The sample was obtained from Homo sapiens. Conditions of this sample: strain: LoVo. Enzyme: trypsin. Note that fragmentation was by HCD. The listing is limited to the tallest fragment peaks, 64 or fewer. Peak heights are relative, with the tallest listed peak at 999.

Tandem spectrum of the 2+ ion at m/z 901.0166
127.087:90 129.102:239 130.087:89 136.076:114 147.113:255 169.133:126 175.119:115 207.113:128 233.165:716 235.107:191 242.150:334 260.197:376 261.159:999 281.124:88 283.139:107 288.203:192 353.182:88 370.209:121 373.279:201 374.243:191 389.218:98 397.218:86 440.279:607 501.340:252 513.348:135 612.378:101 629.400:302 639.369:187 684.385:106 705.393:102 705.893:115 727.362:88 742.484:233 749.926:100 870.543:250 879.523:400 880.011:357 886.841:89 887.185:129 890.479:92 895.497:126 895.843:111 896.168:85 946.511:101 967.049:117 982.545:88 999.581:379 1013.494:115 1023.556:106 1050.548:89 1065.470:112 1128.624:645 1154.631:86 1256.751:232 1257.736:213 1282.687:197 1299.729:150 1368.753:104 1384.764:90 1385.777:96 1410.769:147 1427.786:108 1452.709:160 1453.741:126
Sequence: LFIQK[Carbamyl]EEQLQQILK
Confidence: very strong
Modified residues: carbamylation on K5; Molecular formula: C82H137N21O24; Explained intensity: 55%; From protein: CDK-activating kinase assembly factor MAT1 (MNAT1, P51948); Residues: 163-176; Protein's organism: Homo sapiens; Precursor neutral mass: 1800.019 Da; Residues the ladder does not order: L1-F2
Annotated peaks:
127.087 90 n/a
129.102 239 y1-H2O
130.087 89 y1-NH3
136.076 114 n/a
147.113 255 y1
169.133 126 n/a
175.119 115 n/a
207.113 128 n/a
233.165 716 a2
235.107 191 n/a
242.150 334 int IQ
260.197 376 y2
261.159 999 b2
281.124 88 n/a
283.139 107 n/a
288.203 192 n/a
353.182 88 n/a
370.209 121 int QLQ
373.279 201 y3
374.243 191 b3
389.218 98 int FIQ
397.218 86 n/a
440.279 607 n/a
501.340 252 y4
513.348 135 n/a
612.378 101 y5-NH3
629.400 302 y5
639.369 187 n/a
684.385 106 n/a
705.393 102 y11-H2O++
705.893 115 y11-H2O++ isotope
727.362 88 n/a
742.484 233 y6
749.926 100 n/a
870.543 250 y7
879.523 400 n/a
880.011 357 n/a
886.841 89 n/a
887.185 129 n/a
890.479 92 n/a
895.497 126 n/a
895.843 111 n/a
896.168 85 n/a
946.511 101 n/a
967.049 117 n/a
982.545 88 y8-NH3
999.581 379 y8
1013.494 115 n/a
1023.556 106 n/a
1050.548 89 n/a
1065.470 112 n/a
1128.624 645 y9
1154.631 86 b9-H2O
1256.751 232 n/a
1257.736 213 n/a
1282.687 197 b10-H2O
1299.729 150 y10
1368.753 104 n/a
1384.764 90 n/a
1385.777 96 n/a
1410.769 147 y11-NH3
1427.786 108 y11
1452.709 160 n/a
1453.741 126 n/a